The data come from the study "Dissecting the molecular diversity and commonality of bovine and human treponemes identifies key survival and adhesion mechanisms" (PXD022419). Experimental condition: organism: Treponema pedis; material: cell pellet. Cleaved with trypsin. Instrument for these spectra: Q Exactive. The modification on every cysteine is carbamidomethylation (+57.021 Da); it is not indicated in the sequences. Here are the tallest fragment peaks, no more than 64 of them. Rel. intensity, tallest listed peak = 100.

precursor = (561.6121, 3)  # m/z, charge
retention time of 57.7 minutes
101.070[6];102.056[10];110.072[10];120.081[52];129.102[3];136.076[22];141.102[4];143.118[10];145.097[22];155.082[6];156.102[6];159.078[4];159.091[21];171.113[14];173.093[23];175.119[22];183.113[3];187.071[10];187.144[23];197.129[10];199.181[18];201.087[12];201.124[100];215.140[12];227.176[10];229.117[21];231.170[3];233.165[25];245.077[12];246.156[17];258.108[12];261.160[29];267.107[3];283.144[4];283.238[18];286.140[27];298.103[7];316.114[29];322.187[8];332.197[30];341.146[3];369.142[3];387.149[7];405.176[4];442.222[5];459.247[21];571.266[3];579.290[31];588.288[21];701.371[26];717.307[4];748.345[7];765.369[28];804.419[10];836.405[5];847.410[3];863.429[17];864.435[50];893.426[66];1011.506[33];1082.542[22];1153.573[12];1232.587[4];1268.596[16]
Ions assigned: 175.119: y_1 +R; 322.187: y_2 +F; 459.247: y_3 +H; 588.288: y_4 +E; 701.371: y_5 +I; 864.435: y_6 +Y; 1011.506: y_7 +F; 1082.542: y_8 +A; 1153.573: y_9 +A; 1268.596: y_10 +D; 215.140: b_2 +IT; 442.222: y_3-17; 571.266: y_4-17; 847.410: y_6-17; 197.129: b_2-18; 187.144: a_2; 258.108: internal DAA; 298.103: internal AED-18; 316.114: internal AED; 387.149: internal AEDA; 405.176: internal DAAF; 102.056: immonium E; 110.072: immonium H; 120.081: immonium F; 136.076: immonium Y
Peptide: ITAEDAAFYIEHFR
Match confidence: very high
Error: +2.6 ppm
Bonds covered: 11 of 13
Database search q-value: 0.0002
Measured neutral mass: 1681.814 Da